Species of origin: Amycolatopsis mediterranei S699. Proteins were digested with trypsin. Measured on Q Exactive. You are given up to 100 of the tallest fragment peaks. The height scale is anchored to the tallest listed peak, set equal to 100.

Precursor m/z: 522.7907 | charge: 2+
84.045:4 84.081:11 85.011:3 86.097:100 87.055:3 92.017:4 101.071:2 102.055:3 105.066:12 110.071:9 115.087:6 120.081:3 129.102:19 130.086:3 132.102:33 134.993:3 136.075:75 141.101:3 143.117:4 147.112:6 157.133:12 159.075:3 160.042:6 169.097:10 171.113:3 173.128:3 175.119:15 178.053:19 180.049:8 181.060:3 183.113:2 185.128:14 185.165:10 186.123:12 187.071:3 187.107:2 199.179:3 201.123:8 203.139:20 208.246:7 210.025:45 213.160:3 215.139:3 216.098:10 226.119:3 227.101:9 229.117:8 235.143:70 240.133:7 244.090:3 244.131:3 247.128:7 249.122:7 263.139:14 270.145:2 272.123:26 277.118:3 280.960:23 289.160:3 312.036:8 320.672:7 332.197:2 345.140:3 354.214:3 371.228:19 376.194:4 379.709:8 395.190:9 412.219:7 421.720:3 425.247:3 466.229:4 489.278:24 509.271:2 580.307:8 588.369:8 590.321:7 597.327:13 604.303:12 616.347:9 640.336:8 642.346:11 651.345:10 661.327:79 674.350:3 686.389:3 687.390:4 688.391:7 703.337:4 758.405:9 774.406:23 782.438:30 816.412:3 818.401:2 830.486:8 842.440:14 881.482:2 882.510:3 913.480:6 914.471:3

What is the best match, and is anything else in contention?
1. YVGKPEPAAL: 98%

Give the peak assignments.
immonium E-H2O: 84.045
immonium K-NH3: 84.081
immonium L/I: 86.097
immonium E: 102.055
y1: 132.102
immonium Y: 136.075
y2-H2O: 185.128
y2: 203.139
a2: 235.143
internal-PAA: 240.133
b2: 263.139
y4: 371.228
internal-PEPA: 395.190
internal-GKPE: 412.219
b8++: 421.720
internal-PEPAA: 466.229
y6: 597.327
b6: 674.350
y8: 782.438
b8: 842.440
b9: 913.480

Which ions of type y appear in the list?
y1, y2, y4, y6 and y8.

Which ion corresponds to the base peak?
That's immonium L/I at m/z 86.097, in other words the immonium ion of leucine or isoleucine.

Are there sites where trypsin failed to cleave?
None present.

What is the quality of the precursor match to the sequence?
Referenced to the computed m/z of 522.7898, the error is +1.6 ppm.